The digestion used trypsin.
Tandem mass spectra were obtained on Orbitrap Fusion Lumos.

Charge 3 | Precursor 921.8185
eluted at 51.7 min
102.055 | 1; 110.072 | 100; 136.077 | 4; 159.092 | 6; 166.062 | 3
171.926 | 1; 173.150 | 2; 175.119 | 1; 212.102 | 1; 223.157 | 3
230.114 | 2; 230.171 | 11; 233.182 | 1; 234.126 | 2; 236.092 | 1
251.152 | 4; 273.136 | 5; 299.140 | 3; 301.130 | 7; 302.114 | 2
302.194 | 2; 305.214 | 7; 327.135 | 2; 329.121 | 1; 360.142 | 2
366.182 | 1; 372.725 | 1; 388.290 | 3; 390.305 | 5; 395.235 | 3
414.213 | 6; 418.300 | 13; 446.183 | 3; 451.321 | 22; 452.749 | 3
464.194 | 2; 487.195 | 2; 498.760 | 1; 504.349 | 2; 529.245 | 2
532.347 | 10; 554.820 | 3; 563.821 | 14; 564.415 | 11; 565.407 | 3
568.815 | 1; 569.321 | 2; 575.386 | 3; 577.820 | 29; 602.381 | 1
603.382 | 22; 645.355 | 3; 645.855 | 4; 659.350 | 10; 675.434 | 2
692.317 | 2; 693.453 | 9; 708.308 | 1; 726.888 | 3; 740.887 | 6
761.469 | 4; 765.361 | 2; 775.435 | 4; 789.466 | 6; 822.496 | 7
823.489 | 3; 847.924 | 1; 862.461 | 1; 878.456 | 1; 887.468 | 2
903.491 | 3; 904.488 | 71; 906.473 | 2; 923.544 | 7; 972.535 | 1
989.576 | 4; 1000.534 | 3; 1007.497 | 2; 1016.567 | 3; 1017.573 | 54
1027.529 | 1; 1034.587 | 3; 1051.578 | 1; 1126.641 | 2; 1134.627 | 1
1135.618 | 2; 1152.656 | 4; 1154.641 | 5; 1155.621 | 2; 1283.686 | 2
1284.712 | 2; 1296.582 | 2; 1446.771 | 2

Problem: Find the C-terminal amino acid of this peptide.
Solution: That is lysine (K).

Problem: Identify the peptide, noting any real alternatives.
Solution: (+304.21)-INAWDLHYYMTQTEELK(+304.21), confident, 99%

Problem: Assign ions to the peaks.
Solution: 451.32 = y1, 564.42 = y2, 693.45 = y3, 822.50 = y4, 923.54 = y5, 1152.66 = y7, 1283.69 = y8, 1446.77 = y9, 418.30 = b1, 532.35 = b2, 603.38 = b3, 789.47 = b4, 904.49 = b5, 1017.57 = b6, 1154.64 = b7, 577.82 = b7^2+, 659.35 = b8^2+, 740.89 = b9^2+, 675.43 = y3-H2O, 1034.59 = y6-NH3, 1134.63 = y7-H2O, 1135.62 = y7-NH3, 887.47 = b5-NH3, 1000.53 = b6-NH3, 568.82 = b7-H2O^2+, 847.92 = b11-H2O^2+, 390.31 = a1, 504.35 = a2, 575.39 = a3, 761.47 = a4, 989.58 = a6, 1126.64 = a7, 212.10 = internal TQ-H2O, 223.16 = internal LH-CO, 230.11 = internal TQ, 251.15 = internal LH, 273.14 = internal HY-CO, 299.14 = internal YY-CO, 301.13 = internal HY, 302.11 = internal WD, 327.14 = internal YY, 360.14 = internal TEE, 366.18 = internal DLH, 464.19 = internal HYY, 487.20 = internal NAWD, 529.25 = internal DLHY, 102.06 = imm E, 110.07 = imm H, 136.08 = imm Y, 159.09 = imm W, 305.21 = intact tag, 569.32 = b7-H2O^2+ isotope

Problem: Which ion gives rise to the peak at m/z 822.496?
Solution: Peak at m/z 822.496, assigned y4: the last 4 residues (EELK), charge 1+.

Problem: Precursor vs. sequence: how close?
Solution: Referenced to the computed m/z of 921.8151, the error is +3.7 ppm.

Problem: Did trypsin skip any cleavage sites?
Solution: Missed sites: 0.

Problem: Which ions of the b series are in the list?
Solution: b1, b2, b3, b4, b5, b6, b7, b8 and b9.